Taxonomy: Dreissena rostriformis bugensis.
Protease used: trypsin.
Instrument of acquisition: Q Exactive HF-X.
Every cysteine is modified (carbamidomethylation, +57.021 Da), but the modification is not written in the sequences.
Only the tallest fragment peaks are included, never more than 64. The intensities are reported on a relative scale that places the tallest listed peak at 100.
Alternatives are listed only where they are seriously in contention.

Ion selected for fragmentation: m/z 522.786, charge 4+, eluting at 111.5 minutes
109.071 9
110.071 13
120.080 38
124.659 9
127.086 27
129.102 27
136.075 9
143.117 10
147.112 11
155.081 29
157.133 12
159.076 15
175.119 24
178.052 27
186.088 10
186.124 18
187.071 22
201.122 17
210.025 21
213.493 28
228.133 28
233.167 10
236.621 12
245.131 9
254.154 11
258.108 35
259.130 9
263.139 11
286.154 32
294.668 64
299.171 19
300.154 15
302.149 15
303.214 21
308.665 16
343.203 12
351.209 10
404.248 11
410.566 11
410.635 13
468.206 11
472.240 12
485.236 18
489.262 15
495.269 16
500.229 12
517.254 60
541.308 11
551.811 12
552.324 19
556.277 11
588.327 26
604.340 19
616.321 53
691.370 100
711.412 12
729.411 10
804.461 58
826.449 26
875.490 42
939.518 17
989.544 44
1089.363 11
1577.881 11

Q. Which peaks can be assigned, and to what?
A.
b2-NH3^2: 120.08
internal AD-CO: 159.08
y1: 175.12
internal NA: 186.09
internal AD: 187.07
internal IS: 201.12
internal LN: 228.13
internal ADA: 258.11
b4^2: 259.13
internal ALN: 299.17
b5-NH3^2: 300.15
y2: 303.21
b5^2: 308.67
b9-NH3^2: 485.24
a4: 489.26
y9^2: 495.27
b4-NH3: 500.23
b4: 517.25
y10^2: 551.81
b5-CH4SO: 552.32
a5: 588.33
y5: 604.34
b5: 616.32
y6: 691.37
b6: 729.41
y7: 804.46
y8: 875.49
y9: 989.54

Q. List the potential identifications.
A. VRM(ox)NVLADALNAISTAEKR, very strong

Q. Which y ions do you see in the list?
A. y1, y2, y5, y6, y7, y8, y9 and y10.